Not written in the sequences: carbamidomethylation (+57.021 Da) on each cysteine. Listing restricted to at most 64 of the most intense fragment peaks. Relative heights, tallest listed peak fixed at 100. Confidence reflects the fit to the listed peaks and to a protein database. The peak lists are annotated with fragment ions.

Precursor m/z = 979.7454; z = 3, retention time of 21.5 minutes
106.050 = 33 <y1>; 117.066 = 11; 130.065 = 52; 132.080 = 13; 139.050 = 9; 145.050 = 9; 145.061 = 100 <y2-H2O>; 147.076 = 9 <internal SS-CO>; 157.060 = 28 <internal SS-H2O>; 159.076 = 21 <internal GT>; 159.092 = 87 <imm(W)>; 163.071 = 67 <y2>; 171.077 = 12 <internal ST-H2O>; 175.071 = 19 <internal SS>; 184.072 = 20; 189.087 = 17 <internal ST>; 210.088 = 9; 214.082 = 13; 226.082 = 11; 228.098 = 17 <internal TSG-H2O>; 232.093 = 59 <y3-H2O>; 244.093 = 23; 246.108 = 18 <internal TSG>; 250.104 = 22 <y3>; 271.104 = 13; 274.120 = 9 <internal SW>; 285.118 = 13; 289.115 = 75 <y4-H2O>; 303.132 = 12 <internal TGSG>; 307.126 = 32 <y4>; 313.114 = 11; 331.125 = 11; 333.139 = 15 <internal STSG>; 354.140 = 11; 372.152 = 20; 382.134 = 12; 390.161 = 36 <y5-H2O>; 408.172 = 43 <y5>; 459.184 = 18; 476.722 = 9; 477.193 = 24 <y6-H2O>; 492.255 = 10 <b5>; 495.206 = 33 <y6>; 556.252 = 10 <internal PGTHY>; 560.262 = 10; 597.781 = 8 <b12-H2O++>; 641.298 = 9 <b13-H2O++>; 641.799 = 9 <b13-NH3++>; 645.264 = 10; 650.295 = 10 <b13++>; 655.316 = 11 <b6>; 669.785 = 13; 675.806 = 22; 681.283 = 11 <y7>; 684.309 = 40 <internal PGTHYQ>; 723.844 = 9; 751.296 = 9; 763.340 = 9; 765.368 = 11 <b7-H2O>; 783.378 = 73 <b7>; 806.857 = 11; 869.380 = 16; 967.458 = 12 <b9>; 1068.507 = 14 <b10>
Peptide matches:
  VPGTHYQPSTSGSSSSSSSSSSSSWSTGSGS, probability 90%
Modifications: none; Monoisotopic mass: 2936.2180 Da; Explained intensity: 72%; From protein: Fibrinogen alpha chain (LOC106578169, A0A1S3N9Y0); Position in protein: 274-304; Neutral mass: 2936.214 Da; Specificity: one end was not made by the enzyme; Residues whose order the peaks leave open: V1-H5, P8-S9, S11-S13

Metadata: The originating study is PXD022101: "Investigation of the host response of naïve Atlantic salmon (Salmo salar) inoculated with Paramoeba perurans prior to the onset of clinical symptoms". The sample derives from Salmo salar. Naive Atlantic salmon were challenged with the amoeba Paramoeba perurans, the cause of amoebic gill disease, and gill and serum were sampled from unchallenged controls and at 2, 3, 4, 7, 9, 11 and 14 days post-inoculation (four fish per timepoint). Label-free proteomics compared each timepoint with naive controls to characterise the early host immune response. This deposit holds serum runs only. Conditions of this sample: material: blood serum. Cleaved with trypsin. Acquisition details: instrument Q Exactive, fragmentation HCD.